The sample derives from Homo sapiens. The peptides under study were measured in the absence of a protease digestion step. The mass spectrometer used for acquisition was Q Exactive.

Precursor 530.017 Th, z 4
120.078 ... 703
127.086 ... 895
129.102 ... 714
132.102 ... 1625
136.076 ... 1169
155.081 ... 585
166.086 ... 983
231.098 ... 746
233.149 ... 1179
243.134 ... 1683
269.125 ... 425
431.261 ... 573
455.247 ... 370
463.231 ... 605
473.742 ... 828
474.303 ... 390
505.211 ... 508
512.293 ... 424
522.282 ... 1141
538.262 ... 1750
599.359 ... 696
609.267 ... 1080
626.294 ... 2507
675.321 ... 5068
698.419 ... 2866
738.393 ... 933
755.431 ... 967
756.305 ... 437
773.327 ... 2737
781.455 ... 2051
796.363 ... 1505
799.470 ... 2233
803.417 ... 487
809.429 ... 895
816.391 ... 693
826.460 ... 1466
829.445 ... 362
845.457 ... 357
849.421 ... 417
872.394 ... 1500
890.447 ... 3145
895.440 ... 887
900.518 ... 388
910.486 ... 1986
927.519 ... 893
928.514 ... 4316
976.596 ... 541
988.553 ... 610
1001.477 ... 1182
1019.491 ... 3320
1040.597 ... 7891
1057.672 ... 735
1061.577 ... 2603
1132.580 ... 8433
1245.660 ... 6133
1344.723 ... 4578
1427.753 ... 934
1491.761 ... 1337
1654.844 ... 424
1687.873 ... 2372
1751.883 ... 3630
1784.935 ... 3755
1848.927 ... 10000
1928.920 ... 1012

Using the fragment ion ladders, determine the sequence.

The uncharged mass of the precursor at m/z 530.017 (4+) is 2116.039 Da.

For the y series, read from the C-terminus and start from water plus a proton (19.018):
y 538.262: +519.244 = an unassigned stretch
y 675.321: +137.059 = H
y 803.417: +128.096 = K
y 890.447: +87.030 = S
y 1019.491: +129.044 = E
y 1132.580: +113.089 = L/I
y 1245.660: +113.080 = L/I
y 1344.723: +99.063 = V
y 1491.761: +147.038 = M(+15.99)
y 1654.844: +163.083 = Y
y 1751.883: +97.039 = P
y 1848.927: +97.044 = P
Step from the last y ion to MH+: 268.12 = a mass that would fit H + M

b-ion series, N-terminus onward, starting at 1.007 (a proton):
b2 155.081: +154.074 = a mass that would fit G + P
b3 269.125: +114.044 = N
b5 463.231: +194.106 = perhaps P + P
b6 626.294: +163.063 = Y
b7 773.327: +147.033 = M(+15.99)
b8 872.394: +99.067 = V

These singly charged ions give only part of the sequence: (154.074 Da)NPPYM[+15.9949]VLLESKH(519.244 Da). L is written for L/I.

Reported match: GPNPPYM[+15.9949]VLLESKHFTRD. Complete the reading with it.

The gap of 154.074 is GP, calculated 154.074.
The gap of 519.244 is FTRD, calculated 519.244.
The peptide's calculated mass is 2116.041 Da.

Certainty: firm, 99%
Assignments:
| m/z | ion |
|---|---|
| 538.262 | y(4) |
| 675.321 | y(5) |
| 803.417 | y(6) |
| 890.447 | y(7) |
| 1019.491 | y(8) |
| 1132.580 | y(9) |
| 1245.660 | y(10) |
| 1344.723 | y(11) |
| 1491.761 | y(12) |
| 1654.844 | y(13) |
| 1751.883 | y(14) |
| 1848.927 | y(15) |
| 155.081 | b(2) |
| 269.125 | b(3) |
| 463.231 | b(5) |
| 626.294 | b(6) |
| 773.327 | b(7) |
| 872.394 | b(8) |
| 1001.477 | y(8)-H2O |
| 1687.873 | y(14)-CH4SO |
| 1784.935 | y(15)-CH4SO |
| 609.267 | b(6)-NH3 |
| 756.305 | b(7)-NH3 |
| 127.086 | a(2) |
| 243.134 | int LE |
| 505.211 | int PPYM[+15.9949] |
| 120.078 | F immonium |
| 136.076 | Y immonium |